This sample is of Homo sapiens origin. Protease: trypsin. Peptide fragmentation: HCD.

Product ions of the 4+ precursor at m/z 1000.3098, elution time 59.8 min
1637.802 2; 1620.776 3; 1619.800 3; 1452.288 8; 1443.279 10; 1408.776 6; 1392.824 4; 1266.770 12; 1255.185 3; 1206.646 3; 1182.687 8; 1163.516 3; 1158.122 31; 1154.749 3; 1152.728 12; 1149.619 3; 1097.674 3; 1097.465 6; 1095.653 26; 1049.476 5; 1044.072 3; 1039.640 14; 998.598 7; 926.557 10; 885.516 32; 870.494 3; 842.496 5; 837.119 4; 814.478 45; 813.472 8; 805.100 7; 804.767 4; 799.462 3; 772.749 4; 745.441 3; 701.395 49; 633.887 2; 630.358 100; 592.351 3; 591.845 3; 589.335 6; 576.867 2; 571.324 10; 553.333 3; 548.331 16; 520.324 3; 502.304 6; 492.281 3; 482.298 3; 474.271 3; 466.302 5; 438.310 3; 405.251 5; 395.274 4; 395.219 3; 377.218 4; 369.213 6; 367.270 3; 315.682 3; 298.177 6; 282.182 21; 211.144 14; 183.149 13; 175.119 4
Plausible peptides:
1) KIDLETILLLNPALDSAEHPMPPPPLSPLALAPSSAIR: 0.90
Modified residues: none
Calculated monoisotopic mass: 3997.1962 Da
Precursor error: +3.5 ppm
Explained intensity: 87%
Order not shown by the fragments: K1-I7, P12-H19, P20-M21, P25-L26, P33-I37
Labelled peaks:
630.358 y6+
701.395 y7+
814.478 y8+
885.516 y9+
1158.122 b21++
1095.653 y11+
282.182 PAL internal
548.331 y11++
1039.640 b9+
211.144 PL internal
183.149 PL-CO internal
1266.770 b11+
1152.728 b10+
926.557 b8+
1443.279 b27-H2O++
1182.687 y12+
813.472 b7+
1452.288 b27++
998.598 y10+
805.100 b22+++ 13C
502.304 PPPPL internal
589.335 PPPPLS internal
369.213 SPLA internal
298.177 PLS internal
1408.776 b26++
842.496 y17++
405.251 PPPL internal
466.302 PLALA internal
804.767 b22+++
837.119 b23+++
1392.824 y14+
175.119 y1+
1044.072 b19++
1206.646 b22++
592.351 y12++ 13C
745.441 y15++
591.845 y12++
315.682 y6++
492.281 PPPLS internal
520.324 b9++
633.887 b11++
576.867 b10++